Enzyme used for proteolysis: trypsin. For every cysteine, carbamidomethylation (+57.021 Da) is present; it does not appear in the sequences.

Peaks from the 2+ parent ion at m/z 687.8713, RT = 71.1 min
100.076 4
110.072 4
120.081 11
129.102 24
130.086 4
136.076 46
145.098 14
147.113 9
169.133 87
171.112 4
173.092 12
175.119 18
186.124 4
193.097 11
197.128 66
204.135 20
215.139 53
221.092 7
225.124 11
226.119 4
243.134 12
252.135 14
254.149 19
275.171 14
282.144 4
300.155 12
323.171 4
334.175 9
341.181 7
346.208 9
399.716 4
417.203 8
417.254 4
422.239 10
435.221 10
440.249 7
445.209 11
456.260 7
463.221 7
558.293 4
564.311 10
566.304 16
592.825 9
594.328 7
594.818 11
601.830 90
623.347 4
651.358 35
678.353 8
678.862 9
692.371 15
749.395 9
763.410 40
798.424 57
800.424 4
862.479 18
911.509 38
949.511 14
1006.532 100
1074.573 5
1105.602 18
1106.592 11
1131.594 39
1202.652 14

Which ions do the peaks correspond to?
* 147.113 = y(1) +K
* 204.135 = y(2) +G
* 275.171 = y(3) +A
* 346.208 = y(4) +A
* 564.311 = y(6) +FA
* 692.371 = y(7) +Q
* 763.410 = y(8) +A
* 1105.602 = y(12)
* 1202.652 = y(13) +P
* 601.830 = y(13)²⁺
* 173.092 = b(2) +AT
* 129.102 = y(1)-H2O
* 130.086 = y(1)-NH3
* 186.124 = y(2)-H2O
* 592.825 = y(13)-H2O²⁺
* 252.135 = b(3)-H2O
* 594.328 = b(7)-H2O
* 145.098 = a(2)
* 678.862 = precursor-H2O²⁺
* 440.249 = PTGAI internal
* 120.081 = F immonium

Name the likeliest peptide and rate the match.
ATPTGAIAQFAAAGK
ID confidence: near certain
Other candidates: none in contention
Probably mixed in: EIGYLFGQYKR/2 at m/z 687.37, with y(1) 175.119, b(2) 243.134, b(3) 300.155, b(4) 463.221, y(5) 651.358, y(6) 798.424, y(7) 911.509, y(8) 1074.573, y(9) 1131.594